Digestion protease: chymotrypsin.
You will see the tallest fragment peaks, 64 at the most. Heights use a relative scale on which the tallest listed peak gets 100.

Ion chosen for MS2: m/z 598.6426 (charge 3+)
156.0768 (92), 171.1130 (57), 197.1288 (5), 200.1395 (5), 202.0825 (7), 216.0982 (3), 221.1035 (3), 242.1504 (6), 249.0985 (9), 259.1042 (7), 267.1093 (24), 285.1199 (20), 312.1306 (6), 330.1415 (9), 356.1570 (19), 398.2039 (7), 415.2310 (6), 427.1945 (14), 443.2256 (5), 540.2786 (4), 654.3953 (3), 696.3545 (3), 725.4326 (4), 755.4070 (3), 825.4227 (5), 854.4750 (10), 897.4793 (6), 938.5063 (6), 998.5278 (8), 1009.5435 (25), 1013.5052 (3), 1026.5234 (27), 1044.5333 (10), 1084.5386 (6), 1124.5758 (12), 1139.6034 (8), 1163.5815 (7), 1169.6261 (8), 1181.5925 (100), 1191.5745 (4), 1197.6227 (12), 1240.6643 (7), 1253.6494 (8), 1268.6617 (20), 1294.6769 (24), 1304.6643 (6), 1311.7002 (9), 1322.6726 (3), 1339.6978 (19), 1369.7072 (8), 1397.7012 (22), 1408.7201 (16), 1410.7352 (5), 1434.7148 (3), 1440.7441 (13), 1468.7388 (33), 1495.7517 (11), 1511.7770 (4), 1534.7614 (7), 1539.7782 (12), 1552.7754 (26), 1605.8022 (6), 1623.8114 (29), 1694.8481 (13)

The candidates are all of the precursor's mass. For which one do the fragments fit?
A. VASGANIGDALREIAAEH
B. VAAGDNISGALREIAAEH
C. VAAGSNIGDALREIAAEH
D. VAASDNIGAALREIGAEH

C = VAAGSNIGDALREIAAEH.

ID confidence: 99%
Ions assigned:
- 156.0768: y1
- 171.1130: b2
- 202.0825: int. SN
- 216.0982: int. AGS
- 242.1504: b3
- 259.1042: int. GSN
- 267.1093: y2-H2O
- 285.1199: y2
- 330.1415: int. AGSN
- 356.1570: y3
- 427.1945: y4
- 540.2786: y5
- 696.3545: y13-NH3(2+)
- 755.4070: b16(2+)
- 825.4227: y7
- 938.5063: y8
- 1009.5435: y9
- 1124.5758: y10
- 1163.5815: y11-H2O
- 1181.5925: y11
- 1294.6769: y12
- 1408.7201: y13
- 1495.7517: y14
- 1534.7614: y15-H2O
- 1552.7754: y15
- 1605.8022: y16-H2O
- 1623.8114: y16
- 1694.8481: y17